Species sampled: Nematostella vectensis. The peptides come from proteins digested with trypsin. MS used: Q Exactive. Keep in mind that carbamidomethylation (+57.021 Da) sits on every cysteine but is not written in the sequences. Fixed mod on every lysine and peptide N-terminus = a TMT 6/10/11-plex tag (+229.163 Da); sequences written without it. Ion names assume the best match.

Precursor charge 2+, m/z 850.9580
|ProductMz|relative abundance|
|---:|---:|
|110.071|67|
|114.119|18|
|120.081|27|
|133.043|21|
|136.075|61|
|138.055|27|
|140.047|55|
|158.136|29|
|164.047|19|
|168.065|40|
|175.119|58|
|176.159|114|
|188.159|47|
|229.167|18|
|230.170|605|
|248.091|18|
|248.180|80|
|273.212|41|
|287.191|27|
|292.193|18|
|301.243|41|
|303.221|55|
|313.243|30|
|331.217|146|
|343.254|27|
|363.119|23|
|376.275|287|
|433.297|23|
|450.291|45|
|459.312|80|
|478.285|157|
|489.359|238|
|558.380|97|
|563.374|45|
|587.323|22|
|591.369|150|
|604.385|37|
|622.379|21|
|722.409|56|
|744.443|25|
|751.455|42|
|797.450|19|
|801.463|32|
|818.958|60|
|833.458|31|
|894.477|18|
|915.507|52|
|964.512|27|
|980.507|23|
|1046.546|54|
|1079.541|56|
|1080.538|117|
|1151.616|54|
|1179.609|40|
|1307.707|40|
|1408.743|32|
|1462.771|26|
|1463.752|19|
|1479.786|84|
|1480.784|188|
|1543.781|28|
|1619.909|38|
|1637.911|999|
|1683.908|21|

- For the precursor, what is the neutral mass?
  1699.901 Da, the result of (m/z minus 1.00728) times 2.

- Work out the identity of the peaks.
  376.275 (y1), 622.379 (y3), 331.217 (b1), 478.285 (b2), 591.369 (b3), 722.409 (b4), 964.512 (b7), 1079.541 (b8), 459.312 (y2-CH4SO), 558.380 (y3-CH4SO), 744.443 (y5-CH4SO), 801.463 (y6-CH4SO), 915.507 (y7-CH4SO), 1046.546 (y8-CH4SO), 303.221 (a1), 450.291 (a2), 563.374 (a3), 818.958 (precursor-CH4SO 2+), 120.081 (imm F), 230.170 (intact tag)

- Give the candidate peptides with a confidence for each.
  TFIMNGADVM[Oxidation]K - 99%

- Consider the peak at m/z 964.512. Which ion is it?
  m/z 964.512 represents b7, namely the first 7 residues (TFIMNGA), charge 1+.